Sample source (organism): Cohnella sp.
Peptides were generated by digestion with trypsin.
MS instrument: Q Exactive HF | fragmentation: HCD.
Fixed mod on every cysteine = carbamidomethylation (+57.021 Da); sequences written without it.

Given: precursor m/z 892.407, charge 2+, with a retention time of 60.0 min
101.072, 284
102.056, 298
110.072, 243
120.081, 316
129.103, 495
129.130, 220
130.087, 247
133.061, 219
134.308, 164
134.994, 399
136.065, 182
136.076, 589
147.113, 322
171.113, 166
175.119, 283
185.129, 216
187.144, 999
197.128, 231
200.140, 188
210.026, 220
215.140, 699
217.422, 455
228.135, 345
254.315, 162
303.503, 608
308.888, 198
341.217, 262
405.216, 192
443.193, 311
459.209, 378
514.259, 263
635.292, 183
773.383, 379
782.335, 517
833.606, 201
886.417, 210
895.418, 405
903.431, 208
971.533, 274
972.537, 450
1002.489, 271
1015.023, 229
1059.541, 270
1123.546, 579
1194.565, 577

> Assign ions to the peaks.
y1 175.119
y3 405.216
y5 635.292
y6 782.335
y7 895.418
y9 1123.546
y10 1194.565
b2 215.140
b4 459.209
b9 1002.489
b2-18 197.128
a2 187.144
E immonium 102.056

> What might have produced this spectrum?
TLEDMADLIM(+15.99)ETTER
Conf.: 99%
Also possible: none

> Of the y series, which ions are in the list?
y1, y3, y5, y6, y7, y9 and y10.

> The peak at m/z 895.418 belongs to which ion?
You are looking at y7 at m/z 895.418, which corresponds to the last 7 residues (IMETTER), charge 1+.